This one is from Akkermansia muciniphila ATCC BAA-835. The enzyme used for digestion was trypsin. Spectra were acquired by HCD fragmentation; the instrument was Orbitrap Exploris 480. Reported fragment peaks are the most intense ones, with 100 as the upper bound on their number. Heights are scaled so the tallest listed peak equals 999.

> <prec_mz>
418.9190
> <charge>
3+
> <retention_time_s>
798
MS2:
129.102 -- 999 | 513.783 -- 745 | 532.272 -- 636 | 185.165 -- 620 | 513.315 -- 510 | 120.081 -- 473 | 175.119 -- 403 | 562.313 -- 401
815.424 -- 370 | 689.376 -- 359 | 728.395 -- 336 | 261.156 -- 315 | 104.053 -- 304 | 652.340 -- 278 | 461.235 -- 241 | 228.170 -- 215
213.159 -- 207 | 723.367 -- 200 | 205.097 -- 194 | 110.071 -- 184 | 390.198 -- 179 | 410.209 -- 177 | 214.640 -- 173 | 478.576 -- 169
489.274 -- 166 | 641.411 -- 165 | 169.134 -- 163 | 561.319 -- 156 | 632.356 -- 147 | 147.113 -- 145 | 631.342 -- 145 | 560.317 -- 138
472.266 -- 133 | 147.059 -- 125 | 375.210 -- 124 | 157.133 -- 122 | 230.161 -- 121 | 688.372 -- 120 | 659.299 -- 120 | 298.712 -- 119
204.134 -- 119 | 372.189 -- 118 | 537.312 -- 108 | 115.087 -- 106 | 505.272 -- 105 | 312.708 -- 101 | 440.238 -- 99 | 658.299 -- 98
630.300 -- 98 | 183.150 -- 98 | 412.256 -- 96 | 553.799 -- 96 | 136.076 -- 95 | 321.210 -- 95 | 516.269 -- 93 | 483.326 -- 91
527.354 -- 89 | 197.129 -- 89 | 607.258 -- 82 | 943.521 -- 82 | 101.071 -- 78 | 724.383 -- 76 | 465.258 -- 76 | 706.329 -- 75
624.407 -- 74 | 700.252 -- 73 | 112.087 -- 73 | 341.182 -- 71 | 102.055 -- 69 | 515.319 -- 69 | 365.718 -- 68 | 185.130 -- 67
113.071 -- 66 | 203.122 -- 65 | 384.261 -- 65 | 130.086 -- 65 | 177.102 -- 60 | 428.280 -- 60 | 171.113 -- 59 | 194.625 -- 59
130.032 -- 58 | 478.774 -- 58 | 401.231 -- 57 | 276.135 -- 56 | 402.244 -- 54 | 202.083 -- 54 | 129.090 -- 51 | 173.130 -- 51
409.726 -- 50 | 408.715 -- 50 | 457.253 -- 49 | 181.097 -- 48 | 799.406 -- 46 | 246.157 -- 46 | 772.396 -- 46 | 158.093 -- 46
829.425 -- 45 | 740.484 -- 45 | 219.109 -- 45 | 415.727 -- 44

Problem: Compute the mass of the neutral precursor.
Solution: M = (m/z − 1.00728) × 3 = 1253.735 Da.

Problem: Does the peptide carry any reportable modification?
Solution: None.

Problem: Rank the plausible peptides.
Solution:
* VIVKSPVAAEGGK (99%)

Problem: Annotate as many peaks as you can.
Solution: 147.113 [y1] | 204.134 [y2] | 261.156 [y3] | 390.198 [y4] | 461.235 [y5] | 532.272 [y6] | 631.342 [y7] | 728.395 [y8] | 815.424 [y9] | 943.521 [y10] | 472.266 [y10^2] | 213.159 [b2] | 527.354 [b5] | 624.407 [b6] | 312.708 [b6^2] | 129.102 [y1-H2O] | 130.086 [y1-NH3] | 372.189 [y4-H2O] | 185.165 [a2] | 412.256 [internal-VKSP] | 102.055 [imm(E)]
Another precursor seems to contribute: FGAASGGIR, 2+, precursor 418.22. Ions: 175.119 [y1] | 205.097 [b2] | 276.135 [b3] | 402.244 [y4] | 489.274 [y5] | 560.317 [y6] | 688.372 [y8]